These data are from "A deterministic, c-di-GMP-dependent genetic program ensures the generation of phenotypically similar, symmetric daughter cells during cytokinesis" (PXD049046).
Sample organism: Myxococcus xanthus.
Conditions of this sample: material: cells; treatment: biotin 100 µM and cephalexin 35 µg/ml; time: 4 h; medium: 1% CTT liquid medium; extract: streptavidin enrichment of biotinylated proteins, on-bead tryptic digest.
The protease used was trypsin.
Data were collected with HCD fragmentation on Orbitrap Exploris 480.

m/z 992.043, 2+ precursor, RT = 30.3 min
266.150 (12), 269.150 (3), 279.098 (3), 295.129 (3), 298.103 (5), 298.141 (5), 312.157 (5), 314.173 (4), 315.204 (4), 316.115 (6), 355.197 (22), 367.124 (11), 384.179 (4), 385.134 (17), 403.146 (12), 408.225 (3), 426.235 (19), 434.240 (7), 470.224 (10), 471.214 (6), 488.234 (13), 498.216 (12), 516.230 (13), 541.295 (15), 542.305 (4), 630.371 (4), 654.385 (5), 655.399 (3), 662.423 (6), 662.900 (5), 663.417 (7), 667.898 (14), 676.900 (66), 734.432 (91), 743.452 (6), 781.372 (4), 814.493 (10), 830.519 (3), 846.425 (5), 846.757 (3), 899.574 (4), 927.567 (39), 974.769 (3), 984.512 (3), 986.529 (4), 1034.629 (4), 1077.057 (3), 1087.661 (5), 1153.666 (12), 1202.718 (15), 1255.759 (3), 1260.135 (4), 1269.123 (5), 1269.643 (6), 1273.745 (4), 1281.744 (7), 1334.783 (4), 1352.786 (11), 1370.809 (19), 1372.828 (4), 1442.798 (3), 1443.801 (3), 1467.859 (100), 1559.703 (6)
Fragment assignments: 315.204 y3 +KAP; 541.295 y5 +PE; 654.385 y6 +L; 1034.629 y10; 1202.718 y12 +PA; 1273.745 y13 +A; 1370.809 y14 +P; 1467.859 y15 +P; 734.432 y15++; 316.115 b3 +EAD; 403.146 b4 +S; 516.230 b5 +L; 781.372 b8 +PPA; 1442.798 b15; 426.235 y4-H2O; 1087.661 y11-H2O; 1255.759 y13-H2O; 1352.786 y14-H2O; 676.900 y14-H2O++; 298.103 b3-H2O; 385.134 b4-H2O; 498.216 b5-H2O; 488.234 a5; 266.150 PPA internal; 355.197 PEK internal; 434.240 PPAPA internal; 1443.801 b15 isotope
Suggested sequence: EADSLPPAPAPVLALPEKAP
Match confidence: 99%
Alternative assignments: none found
PTMs: none
Formula: C91H147N21O28
Calculated mass: 1982.0724 Da
Share of listed intensity explained: 68%
Backbone bonds with an ion: 10 of 19
Specificity: one end was not made by the enzyme
Stretches of unproven order: E1-D3, P9-A10, P11-A14, P16-E17, K18-P20